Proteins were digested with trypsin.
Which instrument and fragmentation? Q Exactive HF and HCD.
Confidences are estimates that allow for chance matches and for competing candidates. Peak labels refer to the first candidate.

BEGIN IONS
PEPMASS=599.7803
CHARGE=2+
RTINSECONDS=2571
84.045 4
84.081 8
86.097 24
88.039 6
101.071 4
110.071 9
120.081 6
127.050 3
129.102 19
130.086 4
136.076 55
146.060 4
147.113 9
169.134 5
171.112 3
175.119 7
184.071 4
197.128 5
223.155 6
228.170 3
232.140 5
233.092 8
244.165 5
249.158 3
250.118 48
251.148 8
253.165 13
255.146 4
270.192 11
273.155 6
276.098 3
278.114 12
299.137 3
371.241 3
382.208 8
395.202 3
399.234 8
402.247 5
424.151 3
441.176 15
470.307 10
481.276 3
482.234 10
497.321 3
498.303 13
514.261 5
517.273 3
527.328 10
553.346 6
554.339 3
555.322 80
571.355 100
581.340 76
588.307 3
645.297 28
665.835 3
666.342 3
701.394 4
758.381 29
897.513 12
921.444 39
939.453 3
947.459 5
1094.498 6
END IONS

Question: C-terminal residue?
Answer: R = arginine.

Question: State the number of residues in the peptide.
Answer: 9 residues.

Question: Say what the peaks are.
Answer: y1 (175.119), y3 (395.202), y4 (482.234), y5 (645.297), y6 (758.381), y7 (921.444), b2 (278.114), b3 (441.176), b3-NH3 (424.151), a2 (250.118), Imm-L/I (86.097), Imm-Y (136.076)

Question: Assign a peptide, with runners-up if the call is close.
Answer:
1. NYYLYSGYR [0.99]
Another precursor seems to contribute: GSGVPVIADGGIR, 2+, precursor 599.33. Ions: y4 (402.247), y5 (517.273), y6 (588.307), y7 (701.394), y9 (897.513)